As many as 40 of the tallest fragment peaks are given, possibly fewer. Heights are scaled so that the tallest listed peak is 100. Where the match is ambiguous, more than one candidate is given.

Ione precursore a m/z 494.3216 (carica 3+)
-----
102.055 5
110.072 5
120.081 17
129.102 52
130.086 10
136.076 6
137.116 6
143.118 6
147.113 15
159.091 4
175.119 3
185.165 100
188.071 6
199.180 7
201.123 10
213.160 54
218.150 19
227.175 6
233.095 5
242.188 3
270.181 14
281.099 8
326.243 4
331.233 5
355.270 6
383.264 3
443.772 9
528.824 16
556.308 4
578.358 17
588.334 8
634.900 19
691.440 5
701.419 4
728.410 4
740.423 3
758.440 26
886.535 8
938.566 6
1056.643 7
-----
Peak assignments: 147.113 y1 | 218.150 y2 | 331.233 y3 | 588.334 y6 | 701.419 y7 | 758.440 y8 | 886.535 y9 | 443.772 y9^2 | 1056.643 y11 | 528.824 y11^2 | 578.358 y12^2 | 634.900 y13^2 | 691.440 y14^2 | 213.160 b2 | 326.243 b3 | 129.102 y1-18 | 130.086 y1-17 | 201.123 y2-17 | 740.423 y8-18 | 185.165 a2 | 199.180 int LL-28 | 227.175 int LL | 242.188 int LK | 270.181 int LVG | 383.264 int LLVG | 102.055 Imm-E
What it could be:
1. VLLVGLKGLGAEIAK (0.99)
Modifications: none; Formula: C69H125N17O18; Mass error: +2.8 ppm; Share of listed intensity explained: 83%; From protein: SUMO-activating enzyme subunit 1 (SAE1, Q9UBE0); Residues: 39-53

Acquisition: Sample organism: Homo sapiens. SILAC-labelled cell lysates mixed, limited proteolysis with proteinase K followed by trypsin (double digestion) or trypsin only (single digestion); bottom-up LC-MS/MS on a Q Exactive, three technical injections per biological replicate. Experimental condition: strain: MCF-7; material: cell lysate; method: SILAC, Q Exactive; silac pair: MCF-7 vs MCF-7 control. The protease used was trypsin. For these spectra the fragmentation method was HCD.